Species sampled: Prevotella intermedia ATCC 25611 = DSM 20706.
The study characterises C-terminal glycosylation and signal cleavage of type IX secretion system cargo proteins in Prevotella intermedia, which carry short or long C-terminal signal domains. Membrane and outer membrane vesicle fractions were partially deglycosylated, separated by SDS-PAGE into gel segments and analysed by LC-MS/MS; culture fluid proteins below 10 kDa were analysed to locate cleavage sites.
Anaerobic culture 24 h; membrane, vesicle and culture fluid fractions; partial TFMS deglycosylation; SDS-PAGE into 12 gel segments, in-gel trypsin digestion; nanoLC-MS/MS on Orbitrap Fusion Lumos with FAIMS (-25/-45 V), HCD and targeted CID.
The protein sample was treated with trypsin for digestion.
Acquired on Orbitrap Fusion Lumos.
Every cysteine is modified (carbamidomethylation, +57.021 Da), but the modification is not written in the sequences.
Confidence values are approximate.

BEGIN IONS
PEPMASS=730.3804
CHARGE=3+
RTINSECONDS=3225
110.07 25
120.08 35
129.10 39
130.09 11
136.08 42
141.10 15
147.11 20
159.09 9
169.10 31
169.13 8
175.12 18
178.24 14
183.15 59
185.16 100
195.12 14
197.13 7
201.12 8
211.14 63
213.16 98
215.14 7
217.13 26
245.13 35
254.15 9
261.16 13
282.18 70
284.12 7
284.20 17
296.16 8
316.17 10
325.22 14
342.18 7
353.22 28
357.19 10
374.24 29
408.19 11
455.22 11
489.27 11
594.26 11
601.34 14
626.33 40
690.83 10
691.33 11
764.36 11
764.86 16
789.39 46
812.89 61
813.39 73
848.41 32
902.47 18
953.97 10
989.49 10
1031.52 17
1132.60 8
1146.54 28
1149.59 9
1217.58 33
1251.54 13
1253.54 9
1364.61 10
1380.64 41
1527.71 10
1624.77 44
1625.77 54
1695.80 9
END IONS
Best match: LVAPLAPFYADELYHDLGGK [almost certain, 99%]
Modified residues: none
Mass error: -0.5 ppm
Matched intensity: 85%
Bonds covered: 16 of 19
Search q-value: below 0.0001
Protein match: Isoleucine--tRNA ligase (ileS, A0AAD1BKA8)
Position in protein: 943-962
Taxon: Prevotella intermedia
Neutral mass: 2188.119 Da
Order not fixed by the main ion series: L1-V2, P4-L5
Ion assignments:
110.07: H immonium
120.08: F immonium
129.10: y1-H2O
130.09: y1-NH3
136.08: Y immonium
141.10: int(AP-CO)
147.11: y1
169.10: int(AP)
183.15: int(PL-CO)
185.16: a2
211.14: int(PL)
213.16: b2
217.13: int(PF-CO)
245.13: int(PF)
261.16: y3
282.18: int(APL)
284.20: b3
316.17: int(APF)
353.22: int(APLA)
374.24: y4
408.19: int(PFY)
489.27: y5
594.26: int(PFYAD)
626.33: y6
690.83: y12^2
691.33: y12^2+i
764.36: y13^2
764.86: y13^2+i
789.39: y7
812.89: y14^2
813.39: y14^2+i
848.41: y15^2
902.47: y8
1031.52: y9
1146.54: y10
1217.58: y11
1380.64: y12
1527.71: y13
1624.77: y14
1625.77: y14+i
1695.80: y15